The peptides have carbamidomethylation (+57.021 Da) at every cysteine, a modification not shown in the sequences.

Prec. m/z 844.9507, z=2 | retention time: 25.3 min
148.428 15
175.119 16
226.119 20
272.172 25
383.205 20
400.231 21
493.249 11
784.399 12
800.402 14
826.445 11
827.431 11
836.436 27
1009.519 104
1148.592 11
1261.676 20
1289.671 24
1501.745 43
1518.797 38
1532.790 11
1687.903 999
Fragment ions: 175.119 (y1), 400.231 (y4), 1009.519 (y10), 1518.797 (y14), 1289.671 (b12), 383.205 (y4-NH3), 1148.592 (y11-NH3), 1261.676 (a12), 836.436 (precursor-NH3++), 226.119 (internal-PAG)
Match: VAPQQRPQGQAQPAGR, 0.90
PTMs: none
Calculated mass: 1687.8866 Da

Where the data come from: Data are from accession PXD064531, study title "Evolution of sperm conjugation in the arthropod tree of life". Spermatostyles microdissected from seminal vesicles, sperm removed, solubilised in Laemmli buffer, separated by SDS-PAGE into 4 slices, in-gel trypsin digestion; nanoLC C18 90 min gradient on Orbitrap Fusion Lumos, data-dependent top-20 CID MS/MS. Sample conditions: organism: Cuerna striata; material: spermatostyles (pooled from several males); extract: SDS-PAGE gel slice, in-gel tryptic digest; fraction: gel slice 2. The digesting enzyme was trypsin. The instrument in this experiment was Orbitrap Fusion Lumos.